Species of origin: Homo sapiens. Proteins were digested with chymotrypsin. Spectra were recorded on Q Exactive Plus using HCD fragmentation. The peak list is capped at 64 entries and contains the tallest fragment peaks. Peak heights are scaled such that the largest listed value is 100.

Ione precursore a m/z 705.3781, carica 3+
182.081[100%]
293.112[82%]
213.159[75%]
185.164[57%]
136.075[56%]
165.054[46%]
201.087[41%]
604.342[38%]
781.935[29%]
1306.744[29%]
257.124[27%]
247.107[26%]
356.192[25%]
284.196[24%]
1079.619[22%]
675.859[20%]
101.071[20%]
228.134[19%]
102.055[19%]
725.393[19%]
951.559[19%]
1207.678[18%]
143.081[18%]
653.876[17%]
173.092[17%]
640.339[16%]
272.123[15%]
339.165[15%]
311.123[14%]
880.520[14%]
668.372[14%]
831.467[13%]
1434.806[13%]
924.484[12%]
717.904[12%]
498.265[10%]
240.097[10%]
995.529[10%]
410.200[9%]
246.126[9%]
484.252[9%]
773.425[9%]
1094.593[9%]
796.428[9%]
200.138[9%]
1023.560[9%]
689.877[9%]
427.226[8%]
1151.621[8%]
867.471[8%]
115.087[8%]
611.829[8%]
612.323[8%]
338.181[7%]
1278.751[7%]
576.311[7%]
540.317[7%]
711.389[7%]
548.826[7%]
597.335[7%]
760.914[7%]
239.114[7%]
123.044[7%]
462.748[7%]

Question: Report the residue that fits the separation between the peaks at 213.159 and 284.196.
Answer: Subtraction gives 71.037, which matches the residue mass of alanine (A) (71.037).

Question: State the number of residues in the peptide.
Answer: Number of residues: 19.

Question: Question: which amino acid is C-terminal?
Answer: That is tyrosine (Y).

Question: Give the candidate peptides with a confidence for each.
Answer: VLAPTRELAQQVQQVAAEY (99%)

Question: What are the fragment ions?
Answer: y1 at 182.081; y2-H2O at 293.112; b2 at 213.159; a2 at 185.164; imm. Y at 136.075; internal AE at 201.087; b11++ at 604.342; b14++ at 781.935; b12 at 1306.744; internal QQ at 257.124; internal QQV at 356.192; b3 at 284.196; b10 at 1079.619; imm. Q at 101.071; internal QV at 228.134; imm. E at 102.055; b9 at 951.559; b11 at 1207.678; internal AA at 143.081; b12++ at 653.876; internal AE-CO at 173.092; internal AAE at 272.123; y2 at 311.123; b8 at 880.520; internal PTRELA at 668.372; b15++ at 831.467; b13 at 1434.806; b13++ at 717.904; internal PTRE at 484.252; b14-NH3++ at 773.425; internal QV-CO at 200.138; internal AQQV at 427.226; internal AA-CO at 115.087; a12 at 1278.751; b10++ at 540.317; internal PTREL at 597.335

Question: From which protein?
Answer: Probable ATP-dependent RNA helicase DDX5 (DDX5, P17844), residues 172 to 190.

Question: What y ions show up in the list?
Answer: y1 and y2.